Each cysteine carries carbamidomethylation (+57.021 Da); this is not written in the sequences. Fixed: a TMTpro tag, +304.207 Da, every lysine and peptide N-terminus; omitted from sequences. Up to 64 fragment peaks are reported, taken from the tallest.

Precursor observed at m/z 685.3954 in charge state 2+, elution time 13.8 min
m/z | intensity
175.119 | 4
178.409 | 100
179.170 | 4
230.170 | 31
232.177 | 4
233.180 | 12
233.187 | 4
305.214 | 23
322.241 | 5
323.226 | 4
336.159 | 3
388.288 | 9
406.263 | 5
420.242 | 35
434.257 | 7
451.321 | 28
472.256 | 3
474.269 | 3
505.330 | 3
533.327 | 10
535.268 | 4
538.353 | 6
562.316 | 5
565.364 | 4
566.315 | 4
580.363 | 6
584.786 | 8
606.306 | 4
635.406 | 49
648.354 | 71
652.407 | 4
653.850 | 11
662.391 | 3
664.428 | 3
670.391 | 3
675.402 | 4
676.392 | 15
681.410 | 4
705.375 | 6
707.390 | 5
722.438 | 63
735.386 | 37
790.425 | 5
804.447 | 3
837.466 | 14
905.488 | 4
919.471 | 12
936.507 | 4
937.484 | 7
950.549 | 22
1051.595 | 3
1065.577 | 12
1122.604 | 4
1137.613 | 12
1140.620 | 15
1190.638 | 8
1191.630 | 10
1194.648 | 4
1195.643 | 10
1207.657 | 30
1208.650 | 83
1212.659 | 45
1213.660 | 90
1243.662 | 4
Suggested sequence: DLDSPSK
Conf.: confident, 99%
Alternatives: nothing close
Modified residues: only the fixed ones; Error: +1.2 ppm; Share of listed intensity explained: 38%; Protein match: Oxygen-dependent coproporphyrinogen-III oxidase, mitochondrial (CPOX, P36551); Species: Homo sapiens; Specificity: one end was not made by the enzyme; Residues the ladder does not order: none
Fragment ions: intact tag at 305.214, b1 at 420.242, y1 at 451.321, a2 at 505.330, b2 at 533.327, y2 at 538.353, y3 at 635.406, b3 at 648.354, parent-H2O++ at 676.392, a4 at 707.390, y4 at 722.438, b4 at 735.386, y5 at 837.466, b6 at 919.471, y6 at 950.549

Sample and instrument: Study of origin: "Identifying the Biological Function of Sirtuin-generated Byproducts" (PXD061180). The sample material stems from Homo sapiens. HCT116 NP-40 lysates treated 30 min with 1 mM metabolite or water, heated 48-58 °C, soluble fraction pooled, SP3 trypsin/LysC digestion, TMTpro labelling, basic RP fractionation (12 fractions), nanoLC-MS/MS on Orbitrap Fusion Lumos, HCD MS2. The sample: strain: HCT116; material: cell lysate; extract: soluble fraction after 48-58 °C heat gradient; multiplexed treatments: water control, O-acetyl-ADP-ribose, ADP-ribose, nicotinamide, NAD, AMP (1 mM each). The protease here was trypsin. MS instrument: Orbitrap Fusion Lumos | fragmentation: HCD.